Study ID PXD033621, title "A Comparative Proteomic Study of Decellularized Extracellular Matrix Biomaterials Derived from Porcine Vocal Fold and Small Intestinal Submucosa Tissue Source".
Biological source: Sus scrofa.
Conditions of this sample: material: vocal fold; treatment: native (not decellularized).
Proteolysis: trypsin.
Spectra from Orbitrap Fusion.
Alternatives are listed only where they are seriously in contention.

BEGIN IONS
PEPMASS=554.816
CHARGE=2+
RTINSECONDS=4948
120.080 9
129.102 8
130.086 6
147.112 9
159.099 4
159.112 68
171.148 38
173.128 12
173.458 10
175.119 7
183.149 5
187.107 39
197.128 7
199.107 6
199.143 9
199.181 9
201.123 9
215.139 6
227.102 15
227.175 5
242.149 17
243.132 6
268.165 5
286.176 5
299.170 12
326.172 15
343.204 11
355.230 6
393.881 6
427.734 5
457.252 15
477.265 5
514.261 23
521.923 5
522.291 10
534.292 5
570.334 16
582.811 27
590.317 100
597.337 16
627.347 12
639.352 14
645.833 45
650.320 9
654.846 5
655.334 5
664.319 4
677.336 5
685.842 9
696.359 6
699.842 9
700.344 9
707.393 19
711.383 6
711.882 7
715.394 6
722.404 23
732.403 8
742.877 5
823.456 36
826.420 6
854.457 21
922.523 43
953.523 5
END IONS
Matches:
1) SVVTSIFEVK [very high]
PTMs: none
Elemental formula: C51H85N11O16
Theoretical neutral mass: 1107.6176 Da
Share of listed intensity explained: 29%
From protein: Isoleucine--tRNA ligase, cytoplasmic (IARS1, A0A8D0NUF4)
Residues: 1116-1125
Identified fragments:
imm F 120.08
y1-H2O 129.10
y1-NH3 130.09
y1 147.11
a2 159.11
b2 187.11
b3-H2O 268.17
b3 286.18
y4 522.29
y6 722.40
y7 823.46
y8 922.52
Likely interfering peptide: AGLLEPEVFHLNPAR [z=3] - y1 175.12, b3 242.15, b4 355.23, y4 457.25, y5 570.33, y6 707.39, y7 854.46, y8 953.52